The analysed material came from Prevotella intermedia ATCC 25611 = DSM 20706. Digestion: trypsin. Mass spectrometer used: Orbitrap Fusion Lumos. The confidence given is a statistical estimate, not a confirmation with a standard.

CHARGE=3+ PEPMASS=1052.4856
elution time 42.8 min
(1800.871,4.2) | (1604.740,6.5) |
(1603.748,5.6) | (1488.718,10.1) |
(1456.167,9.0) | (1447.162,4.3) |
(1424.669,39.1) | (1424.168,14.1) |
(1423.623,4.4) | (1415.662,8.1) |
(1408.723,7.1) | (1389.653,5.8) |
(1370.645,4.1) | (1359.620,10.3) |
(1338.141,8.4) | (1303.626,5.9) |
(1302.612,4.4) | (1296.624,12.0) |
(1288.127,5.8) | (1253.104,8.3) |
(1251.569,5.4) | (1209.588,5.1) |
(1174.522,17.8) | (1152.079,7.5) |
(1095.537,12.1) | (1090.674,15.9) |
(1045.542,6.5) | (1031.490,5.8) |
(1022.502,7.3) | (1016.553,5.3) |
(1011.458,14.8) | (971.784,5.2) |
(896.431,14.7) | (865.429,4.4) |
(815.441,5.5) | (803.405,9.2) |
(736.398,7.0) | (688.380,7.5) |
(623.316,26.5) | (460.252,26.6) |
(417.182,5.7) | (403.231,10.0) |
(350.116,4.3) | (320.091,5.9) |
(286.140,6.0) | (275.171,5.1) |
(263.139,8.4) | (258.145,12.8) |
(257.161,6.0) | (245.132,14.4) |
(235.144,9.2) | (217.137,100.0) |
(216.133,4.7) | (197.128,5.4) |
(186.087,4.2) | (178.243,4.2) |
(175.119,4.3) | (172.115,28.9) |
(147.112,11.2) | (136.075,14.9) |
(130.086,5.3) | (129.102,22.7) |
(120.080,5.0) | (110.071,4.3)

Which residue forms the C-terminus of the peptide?
The residue is lysine (K).

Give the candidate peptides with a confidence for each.
MIGDM(ox)SSDIFSRPVDVSKYDC(cam)IYGGAQK, very strong

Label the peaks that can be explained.
m/z 147.11: y1
m/z 275.17: y2
m/z 403.23: y4
m/z 460.25: y5
m/z 623.32: y6
m/z 736.40: y7
m/z 896.43: y8
m/z 1011.46: y9
m/z 1174.52: y10
m/z 1302.61: y11
m/z 1389.65: y12
m/z 1488.72: y13
m/z 1603.75: y14
m/z 1095.54: y19(2+)
m/z 1152.08: y20(2+)
m/z 1209.59: y21(2+)
m/z 1253.10: y22(2+)
m/z 1296.62: y23(2+)
m/z 1456.17: y26(2+)
m/z 245.13: b2
m/z 417.18: b4
m/z 129.10: y1-H2O
m/z 130.09: y1-NH3
m/z 257.16: y2-H2O
m/z 258.15: y2-NH3
m/z 1424.17: y26-CH4SO(2+)
m/z 1447.16: y26-H2O(2+)
m/z 217.14: a2
m/z 186.09: internal GGA
m/z 197.13: internal PV
m/z 216.13: internal SK
m/z 286.14: internal IGD
m/z 320.09: internal GDM(ox)
m/z 120.08: imm F
m/z 136.08: imm Y
m/z 1303.63: y11 isotope
m/z 1424.67: y26-CH4SO(2+) isotope
m/z 1604.74: y14 isotope
Likely also present: YVLSYASYINKDAAGGWVK, 2+, precursor 1053.04. Ions: b2 263.14, y7 688.38, y8 803.41, y10 1045.54, y13 1408.72